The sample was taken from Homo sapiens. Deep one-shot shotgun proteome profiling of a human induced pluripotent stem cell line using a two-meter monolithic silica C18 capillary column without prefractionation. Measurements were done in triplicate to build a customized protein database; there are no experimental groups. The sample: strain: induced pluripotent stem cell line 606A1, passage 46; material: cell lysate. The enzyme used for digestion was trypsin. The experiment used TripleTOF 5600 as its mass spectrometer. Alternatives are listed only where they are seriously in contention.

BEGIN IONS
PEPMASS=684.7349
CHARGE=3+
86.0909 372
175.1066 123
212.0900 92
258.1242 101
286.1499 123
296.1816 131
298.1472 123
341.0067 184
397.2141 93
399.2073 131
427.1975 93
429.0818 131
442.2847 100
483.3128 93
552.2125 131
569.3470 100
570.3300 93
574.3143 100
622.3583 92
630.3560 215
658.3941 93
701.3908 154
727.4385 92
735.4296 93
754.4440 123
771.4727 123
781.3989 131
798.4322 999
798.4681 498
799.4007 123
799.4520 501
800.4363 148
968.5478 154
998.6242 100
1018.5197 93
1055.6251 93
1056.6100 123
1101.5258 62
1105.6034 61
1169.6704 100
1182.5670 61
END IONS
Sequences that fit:
1) TTVLTAALLLSGIPAEVINR [fairly confident, 90%]
Molecular formula: C92H162N24O28
Precursor error: -7.9 ppm
Bonds covered: 5 of 19
Measured neutral mass: 2051.183 Da
Order taken from the database: T1-L8, L9-S11, G12-I13, E16-R20
Ions assigned:
- 630.3560: y5
- 701.3908: y6
- 798.4322: y7
- 968.5478: y9
- 771.4727: b8
- 175.1066: a2